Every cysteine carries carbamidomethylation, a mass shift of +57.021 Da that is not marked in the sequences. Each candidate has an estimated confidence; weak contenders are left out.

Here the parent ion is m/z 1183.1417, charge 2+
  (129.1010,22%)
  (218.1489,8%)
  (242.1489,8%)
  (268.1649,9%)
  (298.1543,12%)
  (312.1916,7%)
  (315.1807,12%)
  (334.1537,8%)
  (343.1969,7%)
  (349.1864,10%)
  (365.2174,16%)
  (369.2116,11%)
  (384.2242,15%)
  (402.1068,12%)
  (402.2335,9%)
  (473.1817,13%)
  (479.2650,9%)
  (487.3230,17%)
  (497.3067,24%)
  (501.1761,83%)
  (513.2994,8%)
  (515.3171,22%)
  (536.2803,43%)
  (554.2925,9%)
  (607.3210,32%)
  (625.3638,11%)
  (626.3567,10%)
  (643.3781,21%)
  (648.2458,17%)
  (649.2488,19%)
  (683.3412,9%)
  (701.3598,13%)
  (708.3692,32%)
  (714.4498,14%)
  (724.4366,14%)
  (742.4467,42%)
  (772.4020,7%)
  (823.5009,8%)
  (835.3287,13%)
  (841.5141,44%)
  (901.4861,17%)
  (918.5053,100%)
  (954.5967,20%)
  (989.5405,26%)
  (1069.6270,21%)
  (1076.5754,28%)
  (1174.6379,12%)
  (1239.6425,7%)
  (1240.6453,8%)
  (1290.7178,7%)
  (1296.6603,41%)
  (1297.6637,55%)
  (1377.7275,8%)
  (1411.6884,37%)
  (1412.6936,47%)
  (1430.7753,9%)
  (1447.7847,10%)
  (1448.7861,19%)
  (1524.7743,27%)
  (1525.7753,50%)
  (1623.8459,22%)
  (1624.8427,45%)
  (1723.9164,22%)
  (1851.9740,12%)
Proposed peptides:
1) KTATIQVVIDGYSAPLTAGNFAK	high, 99%
Modified residues: none; Theoretical neutral mass: 2364.2689 Da; Explained intensity: 73%; Bond coverage: 17 of 22; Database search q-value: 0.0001; Protein match: Cytochrome P450 monooxygenase 37 (KIW84_044339, A0A9D5AVA3); Protein positions: 266-288; Taxon: Pisum sativum; Stretches of unproven order: K1-T4, P15-L16, A22-K23
Ions assigned: 218.1489 is y2, 365.2174 is y3, 479.2650 is y4, 536.2803 is y5, 607.3210 is y6, 708.3692 is y7, 918.5053 is y9, 989.5405 is y10, 1076.5754 is y11, 1239.6425 is y12, 1296.6603 is y13, 1411.6884 is y14, 1524.7743 is y15, 1623.8459 is y16, 402.2335 is b4, 515.3171 is b5, 643.3781 is b6, 742.4467 is b7, 841.5141 is b8, 954.5967 is b9, 1069.6270 is b10, 1447.7847 is b14, 129.1010 is y1-H2O, 901.4861 is y9-NH3, 384.2242 is b4-H2O, 497.3067 is b5-H2O, 625.3638 is b6-H2O, 626.3567 is b6-NH3, 724.4366 is b7-H2O, 823.5009 is b8-H2O, 487.3230 is a5, 714.4498 is a7, 1174.6379 is p-NH3^2, 242.1489 is int IQ, 312.1916 is int PLT, 343.1969 is int TIQ, 369.2116 is int SAPL, 554.2925 is int PLTAGN, 1240.6453 is y12 13C, 1297.6637 is y13 13C, 1412.6936 is y14 13C, 1525.7753 is y15 13C

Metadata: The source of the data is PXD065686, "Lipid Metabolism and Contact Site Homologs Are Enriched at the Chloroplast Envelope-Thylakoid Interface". The sample comes from Lathyrus oleraceus. Experimental condition: material: chloroplast membrane fraction; extract: sucrose gradient membrane fraction, in-gel tryptic digest. Enzyme used for proteolysis: trypsin. Which instrument? Orbitrap Eclipse.